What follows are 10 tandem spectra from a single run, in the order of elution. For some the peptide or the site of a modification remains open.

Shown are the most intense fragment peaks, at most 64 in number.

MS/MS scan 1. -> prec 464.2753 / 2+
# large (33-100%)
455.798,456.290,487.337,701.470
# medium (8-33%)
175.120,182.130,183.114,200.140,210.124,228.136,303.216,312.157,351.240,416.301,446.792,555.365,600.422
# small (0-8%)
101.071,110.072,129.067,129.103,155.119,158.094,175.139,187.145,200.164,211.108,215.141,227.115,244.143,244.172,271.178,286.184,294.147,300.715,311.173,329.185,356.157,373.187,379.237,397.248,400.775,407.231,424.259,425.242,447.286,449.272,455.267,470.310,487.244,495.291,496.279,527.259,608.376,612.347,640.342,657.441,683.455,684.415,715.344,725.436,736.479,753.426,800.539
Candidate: SREPGILR
Certainty: 70%
Peak annotations:
y1-NH3 158.094
y1 175.120
b2-NH3 227.115
b2 244.143
y2-NH3 271.178
b6-NH3 2+ 312.157
b3-NH3 356.157
b3 373.187
prec-H2O 2+ 455.267
b5 527.259
y5 555.365
a6 612.347
b6 640.342
y6 684.415
a7 725.436
b7 753.426

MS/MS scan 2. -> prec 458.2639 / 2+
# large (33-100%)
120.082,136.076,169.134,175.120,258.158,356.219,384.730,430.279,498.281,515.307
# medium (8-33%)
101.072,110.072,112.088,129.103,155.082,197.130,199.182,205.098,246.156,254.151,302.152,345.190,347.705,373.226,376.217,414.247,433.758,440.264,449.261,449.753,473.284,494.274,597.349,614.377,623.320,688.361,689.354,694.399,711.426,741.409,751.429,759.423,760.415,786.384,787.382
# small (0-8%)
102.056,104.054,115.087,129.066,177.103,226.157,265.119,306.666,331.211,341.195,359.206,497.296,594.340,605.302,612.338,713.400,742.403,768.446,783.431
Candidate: FGPVPSRR
Certainty: 99%
Precursor mass error: +5.0 ppm
Matched intensity: 52%
Organism: Acididesulfobacillus acetoxydans
Peak annotations:
imm(R-NH3) 112.088
imm(F) 120.082
int. GP 155.082
int. PV-CO 169.134
y1 175.120
a2 177.103
int. PV 197.130
b2 205.098
int. GPV 254.151
y4 2+ 258.158
b3 302.152
int. PSR 341.195
y6-NH3 2+ 347.705
y6 2+ 356.219
y7-NH3 2+ 376.217
y7 2+ 384.730
int. VPSR 440.264
prec-H2O 2+ 449.261
prec-NH3 2+ 449.753
y4-H2O 497.296
y4 515.307
y5-NH3 597.349
y5 614.377
y6-NH3 694.399
y6 711.426
b7 741.409
y7-NH3 751.429
y7 768.446

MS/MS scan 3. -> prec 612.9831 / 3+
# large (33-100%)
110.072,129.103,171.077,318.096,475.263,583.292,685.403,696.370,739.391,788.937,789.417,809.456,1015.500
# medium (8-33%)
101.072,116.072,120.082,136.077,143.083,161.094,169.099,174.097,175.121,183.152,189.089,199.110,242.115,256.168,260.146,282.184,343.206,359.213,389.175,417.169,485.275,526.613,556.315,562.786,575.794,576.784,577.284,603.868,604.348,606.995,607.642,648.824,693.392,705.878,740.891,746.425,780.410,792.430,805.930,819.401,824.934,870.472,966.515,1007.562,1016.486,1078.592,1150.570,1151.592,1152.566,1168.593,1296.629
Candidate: STAPALQW(+15.99)GYNSLERK
Certainty: 40%
Peak annotations:
imm(Q) 101.072
y1-H2O 129.103
imm(Y) 136.077
a2 161.094
b2-H2O 171.077
b2 189.089
b3-H2O 242.115
int. PAL 282.184
y13 3+ 526.613
y9-H2O 2+ 575.794
y10 2+ 648.824
y11-H2O 2+ 696.370
y12 2+ 740.891
y6 746.425
y13-H2O 2+ 780.410
y13 2+ 789.417
y14 2+ 824.934
y8 966.515
y9-H2O 1150.570
y9 1168.593

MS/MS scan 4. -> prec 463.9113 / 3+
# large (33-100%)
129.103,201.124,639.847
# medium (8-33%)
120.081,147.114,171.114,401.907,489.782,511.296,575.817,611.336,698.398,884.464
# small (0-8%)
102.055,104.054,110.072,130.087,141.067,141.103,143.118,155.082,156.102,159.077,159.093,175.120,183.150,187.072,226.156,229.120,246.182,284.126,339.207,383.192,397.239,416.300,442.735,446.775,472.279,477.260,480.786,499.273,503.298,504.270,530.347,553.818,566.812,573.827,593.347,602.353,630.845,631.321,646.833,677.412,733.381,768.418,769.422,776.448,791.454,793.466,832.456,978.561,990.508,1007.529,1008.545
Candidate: PGEVSENFNIRK
Certainty: 90%
Precursor mass error: +5.2 ppm
Matched intensity: 20%
Organism: Acididesulfobacillus acetoxydans
Peak annotations:
imm(E) 102.055
imm(F) 120.081
y1-H2O 129.103
y1-NH3 130.087
y1 147.114
b2 155.082
b3 284.126
y5 2+ 339.207
b4 383.192
y3 416.300
y8 2+ 504.270
y4 530.347
y11 2+ 646.833
y5 677.412
y6 791.454
y8-NH3 990.508
y8 1007.529

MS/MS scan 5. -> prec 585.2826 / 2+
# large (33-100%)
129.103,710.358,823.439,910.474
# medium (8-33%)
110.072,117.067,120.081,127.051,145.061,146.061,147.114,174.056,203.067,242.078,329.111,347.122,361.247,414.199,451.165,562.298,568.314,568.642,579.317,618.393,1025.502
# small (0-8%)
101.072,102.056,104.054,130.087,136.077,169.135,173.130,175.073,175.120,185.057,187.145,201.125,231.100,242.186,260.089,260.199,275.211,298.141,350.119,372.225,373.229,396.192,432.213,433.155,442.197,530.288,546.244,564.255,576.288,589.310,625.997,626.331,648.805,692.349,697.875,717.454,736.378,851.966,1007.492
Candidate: GSDSIMW(+31.99)TLK
Certainty: 90%
Precursor mass error: +6.2 ppm
Matched intensity: 69%
Organism: Acididesulfobacillus acetoxydans
Peak annotations:
imm(M) 104.054
a2 117.067
b2-H2O 127.051
y1-H2O 129.103
y1-NH3 130.087
b2 145.061
y1 147.114
int. SI-CO 173.130
int. SD-CO 175.073
int. SD-H2O 185.057
int. SI 201.125
int. SD 203.067
b3-H2O 242.078
y2-H2O 242.186
b3 260.089
y2 260.199
b4-H2O 329.111
b4 347.122
int. MW(+31.99) 350.119
y3 361.247
int. MW(+31.99)T-H2O 433.155
b5-H2O 442.197
int. MW(+31.99)T 451.165
int. IMW(+31.99)T 564.255
y4 579.317
y5-H2O 692.349
y5 710.358
y6 823.439
y7 910.474
y8-H2O 1007.492
y8 1025.502

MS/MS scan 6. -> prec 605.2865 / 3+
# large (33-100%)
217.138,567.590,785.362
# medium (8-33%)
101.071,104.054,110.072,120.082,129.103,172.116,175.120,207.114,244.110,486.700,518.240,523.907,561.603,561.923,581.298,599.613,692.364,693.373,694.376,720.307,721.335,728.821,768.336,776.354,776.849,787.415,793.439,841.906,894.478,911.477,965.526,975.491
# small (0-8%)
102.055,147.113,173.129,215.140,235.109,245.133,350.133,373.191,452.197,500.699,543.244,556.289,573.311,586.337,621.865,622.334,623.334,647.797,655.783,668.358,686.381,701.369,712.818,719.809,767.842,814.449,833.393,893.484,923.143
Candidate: MIQFAEQNLQNGNRL with a calcium ion in place of two protons (+37.947 Da) (unlocalised)
Certainty: 90%
Organism: Acididesulfobacillus acetoxydans
Peak annotations:
imm(Q) 101.071
imm(M) 104.054
imm(F) 120.082
a2 217.138
b2 245.133
b3 373.191
y13 3+ 523.907
y5-NH3 556.289
y14 3+ 561.603
y5 573.311
prec-NH3 3+ 599.613
y11 2+ 647.797
y6 701.369
y12-NH3 2+ 712.818
y12 2+ 721.335
y13-H2O 2+ 776.354
y13-NH3 2+ 776.849
y13 2+ 785.362
y7 814.449
y14-NH3 2+ 833.393
y14 2+ 841.906
y8-NH3 911.477

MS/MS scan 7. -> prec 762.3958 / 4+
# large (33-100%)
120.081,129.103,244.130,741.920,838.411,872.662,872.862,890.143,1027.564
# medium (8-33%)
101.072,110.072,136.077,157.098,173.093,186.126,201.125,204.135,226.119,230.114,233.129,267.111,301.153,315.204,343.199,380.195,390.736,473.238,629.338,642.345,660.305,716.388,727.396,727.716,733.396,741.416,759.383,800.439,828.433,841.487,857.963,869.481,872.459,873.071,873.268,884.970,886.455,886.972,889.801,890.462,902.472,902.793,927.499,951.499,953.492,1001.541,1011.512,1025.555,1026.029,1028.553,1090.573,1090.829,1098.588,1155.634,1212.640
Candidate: TAAVIVDQKSDYAKGLADTFISNFTAGGGK with an M+1 precursor
Certainty: 40%
Other possibilities: TAAVIVDQ(+0.98)KSDYAKGLADTFISNFTAGGGK - 15%
Peak annotations (top candidate):
imm(Q) 101.072
imm(F) 120.081
y1-H2O 129.103
imm(Y) 136.077
b2 173.093
y2-H2O 186.126
y2 204.135
b3-H2O 226.119
int. TAG 230.114
b3 244.130
y4-NH3 301.153
a4 315.204
b4 343.199
y6-NH3 473.238
y9 838.411
b17-NH3 2+ 857.963
b25 3+ 886.455
y10 951.499

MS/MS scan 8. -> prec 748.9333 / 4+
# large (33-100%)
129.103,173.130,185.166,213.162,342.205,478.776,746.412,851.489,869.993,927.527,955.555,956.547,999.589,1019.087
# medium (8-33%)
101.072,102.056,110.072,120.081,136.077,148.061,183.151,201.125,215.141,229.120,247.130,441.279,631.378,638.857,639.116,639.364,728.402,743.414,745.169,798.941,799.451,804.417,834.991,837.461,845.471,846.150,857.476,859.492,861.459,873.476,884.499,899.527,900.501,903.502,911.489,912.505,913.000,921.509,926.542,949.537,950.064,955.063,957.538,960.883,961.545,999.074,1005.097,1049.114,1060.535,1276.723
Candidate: IVEVPVGEALIGRVVNALGQPIDGKGEIK and a sodium ion in place of a proton (+21.982 Da), position not fixed by the fragments
Certainty: 40%
Peak annotations:
imm(Q) 101.072
imm(E) 102.056
y1-H2O 129.103
a2 185.166
int. VE-CO 201.125
b2 213.162
int. VE 229.120
b3 342.205
b4 441.279
y9 2+ 478.776
y6 631.378
y7-H2O 728.402
y7 746.412
y25 3+ 851.489
y8 859.492
b17 2+ 869.993
y26 3+ 884.499
b18 2+ 926.542
y27 3+ 927.527
b28 3+ 949.537
b19 2+ 955.063
y9 956.547
b20 2+ 1019.087
y25 2+ 1276.723

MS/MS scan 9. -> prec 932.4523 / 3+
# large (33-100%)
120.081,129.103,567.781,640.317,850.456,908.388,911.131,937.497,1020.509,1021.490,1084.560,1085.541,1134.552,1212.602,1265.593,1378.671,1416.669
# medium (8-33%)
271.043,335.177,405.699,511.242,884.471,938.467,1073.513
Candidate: MTSRETSDLLMIGM(+15.99)GAFSPLTGFMGK with an M+1 precursor
Certainty: 90%
Matched intensity: 77%
Organism: Acididesulfobacillus acetoxydans
Peak annotations:
imm(F) 120.081
y1-H2O 129.103
y3 335.177
b9 2+ 511.242
b10 2+ 567.781
y6 640.317
y8 850.456
b8 908.388
y9 937.497
b19 2+ 1021.490
y10 1084.560
b10 1134.552
y12 1212.602
b11 1265.593
b12 1378.671
y14 1416.669

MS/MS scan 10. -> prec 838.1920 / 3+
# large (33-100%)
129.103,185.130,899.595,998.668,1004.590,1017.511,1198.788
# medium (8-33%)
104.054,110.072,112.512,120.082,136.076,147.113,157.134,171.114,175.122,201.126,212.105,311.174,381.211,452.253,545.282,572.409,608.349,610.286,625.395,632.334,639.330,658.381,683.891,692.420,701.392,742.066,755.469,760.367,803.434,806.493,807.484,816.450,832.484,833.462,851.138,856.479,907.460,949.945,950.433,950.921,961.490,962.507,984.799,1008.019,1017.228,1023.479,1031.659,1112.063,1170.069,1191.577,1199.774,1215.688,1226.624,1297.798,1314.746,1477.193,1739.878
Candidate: LN(-17.03)GLAVRVPTPNVSLVDLVAILKK
Certainty: 35%
Peak annotations:
y1-H2O 129.103
y1 147.113
int. PNV 311.174
b4 381.211
b5 452.253
y5 572.409
b12 2+ 608.349
b14 2+ 701.392
b8 806.493
b16 2+ 807.484
b17-NH3 2+ 856.479
y8 899.595
y9 998.668
b10 1004.590
y11 1198.788
b12 1215.688
b13 1314.746

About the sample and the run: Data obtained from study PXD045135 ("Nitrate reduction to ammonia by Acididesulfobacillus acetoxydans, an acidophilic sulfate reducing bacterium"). The sample derives from Acididesulfobacillus acetoxydans. Experimental condition: strain: DSM 29876; material: cells; medium: anoxic basal medium with glycerol and yeast extract; time: mid-exponential phase; treatment: sulfate as electron acceptor (20 mM sulfate). The enzyme used for digestion was trypsin. Recorded with HCD fragmentation (instrument: Orbitrap Exploris 480).